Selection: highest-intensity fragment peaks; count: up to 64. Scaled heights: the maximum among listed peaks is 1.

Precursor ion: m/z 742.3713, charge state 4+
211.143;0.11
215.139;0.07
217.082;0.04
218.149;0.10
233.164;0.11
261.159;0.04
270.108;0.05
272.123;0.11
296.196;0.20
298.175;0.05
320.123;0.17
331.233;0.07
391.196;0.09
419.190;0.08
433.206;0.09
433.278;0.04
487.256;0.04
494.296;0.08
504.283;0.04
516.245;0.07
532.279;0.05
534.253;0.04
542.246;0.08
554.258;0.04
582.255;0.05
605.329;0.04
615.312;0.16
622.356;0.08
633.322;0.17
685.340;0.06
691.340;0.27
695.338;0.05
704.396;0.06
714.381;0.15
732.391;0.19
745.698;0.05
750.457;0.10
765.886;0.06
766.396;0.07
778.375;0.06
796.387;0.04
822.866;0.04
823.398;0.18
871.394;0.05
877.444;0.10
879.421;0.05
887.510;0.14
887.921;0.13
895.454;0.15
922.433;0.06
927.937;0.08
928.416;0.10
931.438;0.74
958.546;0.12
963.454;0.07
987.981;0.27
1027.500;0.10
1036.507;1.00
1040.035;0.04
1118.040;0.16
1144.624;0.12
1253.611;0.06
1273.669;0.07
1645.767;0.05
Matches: {"VTLFGDVYPLSEDEQEWAHKQYIAK": "very strong, 99%"}
PTMs: none
Precursor mass error: +2.1 ppm
Bonds covered: 17 of 24
Neutral mass: 2965.456 Da
Matched peaks: 218.149 (y2), 331.233 (y3), 494.296 (y4), 622.356 (y5), 750.457 (y6), 887.510 (y7), 958.546 (y8), 1144.624 (y9), 1273.669 (y10), 765.886 (y12^2), 823.398 (y13^2), 887.921 (y14^2), 931.438 (y15^2), 987.981 (y16^2), 1036.507 (y17^2), 691.340 (y17^3), 1118.040 (y18^2), 745.698 (y18^3), 633.322 (b6), 732.391 (b7), 895.454 (b8), 879.421 (b22^3), 605.329 (y5-NH3), 922.433 (y15-H2O^2), 1027.500 (y17-H2O^2), 296.196 (b3-H2O), 615.312 (b6-H2O), 714.381 (b7-H2O), 877.444 (b8-H2O), 704.396 (a7), 211.143 (int PL), 215.139 (int TL), 217.082 (int SE), 233.164 (int LF-CO), 261.159 (int LF), 272.123 (int GDV), 298.175 (int PLS), 320.123 (int FGD), 419.190 (int FGDV), 433.206 (int LFGD), 542.246 (int PLSED)

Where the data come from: Organism: Arabidopsis thaliana. Sample details: strain: Col-0; material: flower buds. The proteins had been digested by trypsin. Spectra from Q Exactive.